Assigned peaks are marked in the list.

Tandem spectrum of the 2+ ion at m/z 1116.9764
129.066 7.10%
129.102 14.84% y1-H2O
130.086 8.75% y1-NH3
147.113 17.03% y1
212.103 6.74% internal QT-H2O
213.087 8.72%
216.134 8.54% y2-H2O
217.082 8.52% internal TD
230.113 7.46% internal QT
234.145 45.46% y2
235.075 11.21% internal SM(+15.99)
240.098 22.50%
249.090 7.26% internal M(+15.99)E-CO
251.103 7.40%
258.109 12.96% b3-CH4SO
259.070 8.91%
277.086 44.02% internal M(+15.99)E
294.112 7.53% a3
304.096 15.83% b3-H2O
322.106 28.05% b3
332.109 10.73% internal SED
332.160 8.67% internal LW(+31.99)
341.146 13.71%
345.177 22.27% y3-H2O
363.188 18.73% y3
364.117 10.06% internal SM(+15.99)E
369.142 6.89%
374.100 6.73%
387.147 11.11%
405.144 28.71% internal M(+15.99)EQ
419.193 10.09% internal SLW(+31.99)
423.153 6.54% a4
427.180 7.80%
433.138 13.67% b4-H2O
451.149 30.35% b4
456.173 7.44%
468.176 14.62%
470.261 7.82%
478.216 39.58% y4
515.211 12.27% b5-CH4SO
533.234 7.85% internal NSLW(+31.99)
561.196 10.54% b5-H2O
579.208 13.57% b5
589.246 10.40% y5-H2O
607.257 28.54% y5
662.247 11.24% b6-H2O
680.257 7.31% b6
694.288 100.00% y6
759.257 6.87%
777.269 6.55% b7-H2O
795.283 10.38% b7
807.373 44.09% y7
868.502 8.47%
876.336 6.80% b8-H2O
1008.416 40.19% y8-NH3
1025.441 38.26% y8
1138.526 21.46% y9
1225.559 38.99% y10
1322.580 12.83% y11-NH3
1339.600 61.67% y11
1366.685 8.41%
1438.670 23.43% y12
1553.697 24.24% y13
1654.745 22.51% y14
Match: SSM(+15.99)EQTDVNSLW(+31.99)LSEDESK
P(correct): 0.90
Lower-ranked matches: none
Mods: oxidation on M3 and dioxidation on W12
Calculated mass: 2231.9376 Da
Error: +0.3 ppm
Bonds covered: 16 of 18
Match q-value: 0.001
Residues whose order the peaks leave open: S1-M3

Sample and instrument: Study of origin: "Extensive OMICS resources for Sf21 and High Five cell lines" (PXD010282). Species listed for the study: Spodoptera frugiperda and Trichoplusia ni. Conditions of this sample: strain: Sf21; material: cells; extract: tryptic peptides, high pH reversed-phase prefractionated; method: MaxQuant Andromeda peak list, HCD FTMS. The sample was digested using trypsin. Fragments with a clear isotope pattern were recalculated as singly charged ions.